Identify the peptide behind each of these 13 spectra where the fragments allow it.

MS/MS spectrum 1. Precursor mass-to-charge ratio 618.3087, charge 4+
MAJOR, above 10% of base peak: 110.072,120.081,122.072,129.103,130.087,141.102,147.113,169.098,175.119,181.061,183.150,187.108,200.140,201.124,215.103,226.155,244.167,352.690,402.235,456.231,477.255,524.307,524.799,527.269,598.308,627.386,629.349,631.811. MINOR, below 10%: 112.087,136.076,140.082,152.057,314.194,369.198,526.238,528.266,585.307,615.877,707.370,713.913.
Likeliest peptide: SGHTQWQRPTT(+79.97)PAVDVPKPSAK selected as M+2
Match probability: 30%
Close rivals: S(+79.97)GHTQWQRPTTPAVDVPKPSAK selected as M+2 (confidence 15%); SGHT(+79.97)QWQRPTTPAVDVPKPSAK selected as M+2 (confidence 10%); SGHTQWQRPT(+79.97)TPAVDVPKPSAK selected as M+2 (confidence 5%)
The peaks do not settle the modification site.
Peak annotations for the first candidate: 110.072: immonium H, 112.087: immonium R-NH3, 129.103: y1-H2O, 130.087: y1-NH3, 147.113: y1, 200.140: y2-H2O, 201.124: y2-NH3, 314.194: y6²⁺, 402.235: y4, 627.386: y6, 631.811: b11-H3PO4²⁺

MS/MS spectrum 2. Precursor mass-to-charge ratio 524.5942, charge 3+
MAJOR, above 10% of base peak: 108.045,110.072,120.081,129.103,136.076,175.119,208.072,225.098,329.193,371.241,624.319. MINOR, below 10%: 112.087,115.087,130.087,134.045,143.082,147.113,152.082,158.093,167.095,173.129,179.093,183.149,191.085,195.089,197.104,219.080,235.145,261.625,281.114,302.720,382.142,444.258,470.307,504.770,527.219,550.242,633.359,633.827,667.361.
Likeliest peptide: RADSDLS(+79.97)LYVPVR selected as M+1
Match probability: 20%
Close rivals: RADS(+79.97)DLSLYVPVR selected as M+1 (confidence 15%); RADSDLSLY(+79.97)VPVR selected as M+1 (confidence 10%)
The peaks do not settle the modification site.
Peak annotations for the first candidate: 112.087: immonium R-NH3, 136.076: immonium Y, 158.093: y1-NH3, 175.119: y1, 371.241: y3, 470.307: y4, 504.770: y8-H2O²⁺, 527.219: b5-H2O

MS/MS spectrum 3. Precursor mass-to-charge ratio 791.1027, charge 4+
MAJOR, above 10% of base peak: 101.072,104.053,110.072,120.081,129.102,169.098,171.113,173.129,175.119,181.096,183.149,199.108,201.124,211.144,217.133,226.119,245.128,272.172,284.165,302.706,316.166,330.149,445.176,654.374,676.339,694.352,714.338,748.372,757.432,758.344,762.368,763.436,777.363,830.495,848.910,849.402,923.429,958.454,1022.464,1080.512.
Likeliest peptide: QS(+79.97)PSHANPTPFAFSSPAYQSSSNSRPSSR selected as M+2
Match probability: 40%
Close rivals: QSPS(+79.97)HANPTPFAFSSPAYQSSSNSRPSSR selected as M+2 (confidence 10%); QSPSHANPT(+79.97)PFAFSSPAYQSSSNSRPSSR selected as M+2 (confidence 10%)
The peaks do not settle the modification site.
Peak annotations for the first candidate: 101.072: a1, 110.072: immonium H, 120.081: immonium F, 175.119: y1, 245.128: y2-NH3, 316.166: int PFA, 762.368: y14²⁺, 849.402: y16²⁺, 958.454: y18²⁺, 1080.512: y20²⁺

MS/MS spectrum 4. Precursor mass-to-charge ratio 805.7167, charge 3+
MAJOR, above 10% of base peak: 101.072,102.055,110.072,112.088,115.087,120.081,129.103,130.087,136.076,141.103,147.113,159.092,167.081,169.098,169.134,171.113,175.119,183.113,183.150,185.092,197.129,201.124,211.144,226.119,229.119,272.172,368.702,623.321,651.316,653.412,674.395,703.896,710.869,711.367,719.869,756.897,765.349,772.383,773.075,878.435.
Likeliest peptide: LDLDGHNLPPSPAPSS(+79.97)PHNGRR selected as M+1
Match probability: 40%
Close rivals: LDLDGHNLPPS(+79.97)PAPSSPHNGRR selected as M+1 (confidence 35%); LDLDGHNLPPSPAPS(+79.97)SPHNGRR selected as M+1 (confidence 10%)
The peaks do not settle the modification site.
Peak annotations for the first candidate: 110.072: immonium H, 112.088: immonium R-NH3, 175.119: y1, 201.124: a2, 229.119: b2, 368.702: y6²⁺, 651.316: b6, 719.869: y14-H3PO4²⁺, 765.349: b7, 878.435: b8

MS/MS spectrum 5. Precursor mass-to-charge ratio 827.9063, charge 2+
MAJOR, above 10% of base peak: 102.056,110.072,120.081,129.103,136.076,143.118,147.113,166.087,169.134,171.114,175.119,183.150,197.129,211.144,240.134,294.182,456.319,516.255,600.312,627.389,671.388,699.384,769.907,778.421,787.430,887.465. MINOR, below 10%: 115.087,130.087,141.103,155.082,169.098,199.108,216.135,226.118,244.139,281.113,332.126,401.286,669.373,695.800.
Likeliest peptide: SRIS(+79.97)KDMEPELLR selected as M+1
Match probability: 70%
Close rivals: S(+79.97)RISKDMEPELLR selected as M+1 (confidence 15%)
The peaks do not settle the modification site.
Peak annotations for the first candidate: 102.056: immonium E, 175.119: y1, 244.139: b2, 401.286: y3, 600.312: y10-H3PO4²⁺, 627.389: y5, 669.373: b6-H3PO4, 778.421: prec-H3PO4²⁺, 887.465: y7

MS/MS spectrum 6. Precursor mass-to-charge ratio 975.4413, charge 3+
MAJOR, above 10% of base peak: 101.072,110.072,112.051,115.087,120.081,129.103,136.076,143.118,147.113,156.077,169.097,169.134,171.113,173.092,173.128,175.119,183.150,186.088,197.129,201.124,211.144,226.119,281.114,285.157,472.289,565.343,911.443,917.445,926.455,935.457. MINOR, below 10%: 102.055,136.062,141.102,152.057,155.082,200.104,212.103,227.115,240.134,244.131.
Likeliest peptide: unknown

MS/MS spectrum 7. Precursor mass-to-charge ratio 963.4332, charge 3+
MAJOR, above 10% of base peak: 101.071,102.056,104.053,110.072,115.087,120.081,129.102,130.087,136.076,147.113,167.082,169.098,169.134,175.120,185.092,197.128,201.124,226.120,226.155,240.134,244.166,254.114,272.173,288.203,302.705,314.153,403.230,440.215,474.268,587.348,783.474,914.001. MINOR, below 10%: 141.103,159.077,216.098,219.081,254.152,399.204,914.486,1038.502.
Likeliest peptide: MSIEGAINSENMSPSSGTGSS(+79.97)PVIADLR selected as M+1
Match probability: 55%
Close rivals: MSIEGAINSENMSPSSGTGS(+79.97)SPVIADLR selected as M+1 (confidence 10%); MSIEGAINSENMS(+79.97)PSSGTGSSPVIADLR selected as M+1 (confidence 5%)
The peaks do not settle the modification site.
Peak annotations for the first candidate: 102.056: immonium E, 104.053: immonium M, 175.120: y1, 216.098: int GTG, 219.081: b2, 288.203: y2, 314.153: b3-H2O, 403.230: y3, 474.268: y4, 587.348: y5, 783.474: y7

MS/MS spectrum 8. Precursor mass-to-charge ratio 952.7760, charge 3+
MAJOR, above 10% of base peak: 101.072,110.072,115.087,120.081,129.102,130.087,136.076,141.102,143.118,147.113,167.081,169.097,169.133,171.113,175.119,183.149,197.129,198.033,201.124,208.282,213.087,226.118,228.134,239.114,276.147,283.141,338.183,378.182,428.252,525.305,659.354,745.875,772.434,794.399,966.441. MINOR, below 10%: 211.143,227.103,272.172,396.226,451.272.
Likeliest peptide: HTVILDDPYPDPAGMREPSAS(+79.97)PPPSK selected as M+2
Match probability: 70%
Close rivals: HTVILDDPYPDPAGMREPS(+79.97)ASPPPSK selected as M+2 (confidence 20%)
The peaks do not settle the modification site.
Peak annotations for the first candidate: 110.072: immonium H, 129.102: y1-H2O, 130.087: y1-NH3, 136.076: immonium Y, 147.113: y1, 226.118: int PAG, 239.114: b2, 338.183: b3, 428.252: y4, 451.272: b4, 525.305: y5, 745.875: y15-H3PO4²⁺, 794.399: b7

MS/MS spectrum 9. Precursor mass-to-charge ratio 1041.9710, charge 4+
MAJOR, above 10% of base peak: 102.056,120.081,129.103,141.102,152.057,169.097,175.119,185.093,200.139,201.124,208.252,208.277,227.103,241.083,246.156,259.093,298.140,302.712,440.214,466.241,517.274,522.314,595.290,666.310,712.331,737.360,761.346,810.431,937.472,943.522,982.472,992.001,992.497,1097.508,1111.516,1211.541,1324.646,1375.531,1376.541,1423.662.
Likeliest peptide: AKQGTES(+79.97)PALATSST(+79.97)PDKPASLAAGNEPSQEGDSSNPHIR selected as M+1
Match probability: 15%
Close rivals: AKQGTES(+79.97)PALATSSTPDKPAS(+79.97)LAAGNEPSQEGDSSNPHIR selected as M+1 (confidence 10%); AKQGTES(+79.97)PALATSS(+79.97)TPDKPASLAAGNEPSQEGDSSNPHIR selected as M+1 (confidence 5%); AKQGT(+79.97)ES(+79.97)PALATSSTPDKPASLAAGNEPSQEGDSSNPHIR selected as M+1 (confidence 5%)
The peaks do not settle the modification site.
Peak annotations for the first candidate: 102.056: immonium E, 175.119: y1, 200.139: b2, 522.314: y4, 712.331: y13²⁺, 810.431: y7, 982.472: y9, 1111.516: y10, 1423.662: y13

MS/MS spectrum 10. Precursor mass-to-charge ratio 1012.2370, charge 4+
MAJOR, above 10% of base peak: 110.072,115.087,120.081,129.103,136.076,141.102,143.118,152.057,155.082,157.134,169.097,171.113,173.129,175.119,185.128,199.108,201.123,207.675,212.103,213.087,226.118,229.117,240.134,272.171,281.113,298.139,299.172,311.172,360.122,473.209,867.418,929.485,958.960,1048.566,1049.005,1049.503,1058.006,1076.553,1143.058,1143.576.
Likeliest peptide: ALYVRDPNFPDM(+15.99)LLGLPTPS(+79.97)PGFVGASMGRPSSSGSNR selected as M+2
Match probability: 25%
Close rivals: ALYVRDPNFPDM(+15.99)LLGLPTPSPGFVGASMGRPSSS(+79.97)GSNR selected as M+2 (confidence 10%); ALYVRDPNFPDM(+15.99)LLGLPTPSPGFVGASMGRPSS(+79.97)SGSNR selected as M+2 (confidence 5%)
The peaks do not settle the modification site.
Peak annotations for the first candidate: 120.081: immonium F, 136.076: immonium Y, 157.134: a2, 175.119: y1, 185.128: b2, 360.122: int PDM(+15.99), 473.209: int PDM(+15.99)L, 867.418: y18-NH3²⁺, 929.485: b8, 958.960: y20-H3PO4²⁺, 1058.006: y22-H3PO4²⁺, 1076.553: b9, 1143.058: y24-H3PO4²⁺

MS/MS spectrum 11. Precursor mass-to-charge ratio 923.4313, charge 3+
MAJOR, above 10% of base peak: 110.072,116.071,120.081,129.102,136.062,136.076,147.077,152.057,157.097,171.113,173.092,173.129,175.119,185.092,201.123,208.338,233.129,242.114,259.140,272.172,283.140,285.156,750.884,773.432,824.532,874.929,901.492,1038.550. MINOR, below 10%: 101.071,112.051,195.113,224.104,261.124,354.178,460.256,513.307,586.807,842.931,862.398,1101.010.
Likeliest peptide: LGNS(+79.97)PYASQNQSTTSIHQTLQQQR selected as M+1
Match probability: 20%
Close rivals: LGNSPYASQNQSTTS(+79.97)IHQTLQQQR selected as M+1 (confidence 15%); LGNSPYASQNQS(+79.97)TTSIHQTLQQQR selected as M+1 (confidence 15%); LGNSPYASQNQSTT(+79.97)SIHQTLQQQR selected as M+1 (confidence 10%)
The peaks do not settle the modification site.
Peak annotations for the first candidate: 101.071: immonium Q, 110.072: immonium H, 136.076: immonium Y, 171.113: b2, 175.119: y1, 285.156: b3, 354.178: b4-H3PO4, 773.432: y6, 901.492: y7, 1038.550: y8

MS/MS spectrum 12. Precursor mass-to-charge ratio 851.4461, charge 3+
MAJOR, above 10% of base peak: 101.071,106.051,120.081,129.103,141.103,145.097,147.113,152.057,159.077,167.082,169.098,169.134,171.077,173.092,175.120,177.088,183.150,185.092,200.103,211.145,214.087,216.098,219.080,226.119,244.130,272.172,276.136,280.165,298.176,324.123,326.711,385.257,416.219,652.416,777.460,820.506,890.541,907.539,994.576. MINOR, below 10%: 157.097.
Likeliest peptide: IPPPLSTIAPSTS(+79.97)NTSSPAPAVIPR selected as M+1
Match probability: 25%
Close rivals: IPPPLSTIAPSTSNT(+79.97)SSPAPAVIPR selected as M+1 (confidence 25%); IPPPLSTIAPS(+79.97)TSNTSSPAPAVIPR selected as M+1 (confidence 20%); IPPPLSTIAPST(+79.97)SNTSSPAPAVIPR selected as M+1 (confidence 10%)
The peaks do not settle the modification site.
Peak annotations for the first candidate: 175.120: y1, 183.150: a2, 211.145: b2, 272.172: y2, 280.165: int PLS-H2O, 298.176: int PLS, 326.711: y6²⁺, 385.257: y3, 652.416: y6, 820.506: y8, 890.541: b9, 907.539: y9, 994.576: y10

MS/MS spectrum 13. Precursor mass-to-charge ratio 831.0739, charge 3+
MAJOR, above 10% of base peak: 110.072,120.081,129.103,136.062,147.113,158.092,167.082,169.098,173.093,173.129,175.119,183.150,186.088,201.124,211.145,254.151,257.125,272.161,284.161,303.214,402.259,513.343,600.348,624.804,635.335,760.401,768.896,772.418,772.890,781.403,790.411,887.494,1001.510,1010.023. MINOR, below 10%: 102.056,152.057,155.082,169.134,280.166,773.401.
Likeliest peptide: SIATPLSANPTS(+79.97)PISPTQEDARR selected as M+2
Match probability: 65%
Close rivals: SIATPLSANPT(+79.97)SPISPTQEDARR selected as M+2 (confidence 10%); SIATPLSANPTSPIS(+79.97)PTQEDARR selected as M+2 (confidence 5%)
The peaks do not settle the modification site.
Peak annotations for the first candidate: 102.056: immonium E, 158.092: y1-NH3, 173.129: a2, 175.119: y1, 201.124: b2, 254.151: b3-H2O, 272.161: b3, 402.259: y3, 635.335: y11²⁺, 768.896: y14-H3PO4²⁺, 1010.023: y19-H3PO4²⁺

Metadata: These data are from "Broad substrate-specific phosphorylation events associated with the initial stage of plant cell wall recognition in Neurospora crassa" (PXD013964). The sample was sourced from Neurospora crassa. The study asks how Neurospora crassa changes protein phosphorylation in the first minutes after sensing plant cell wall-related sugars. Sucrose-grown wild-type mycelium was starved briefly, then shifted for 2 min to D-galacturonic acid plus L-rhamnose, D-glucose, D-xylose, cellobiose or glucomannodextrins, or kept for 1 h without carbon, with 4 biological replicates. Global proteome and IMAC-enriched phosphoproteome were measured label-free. Proteins were proteolysed with trypsin. The instrument was Q Exactive.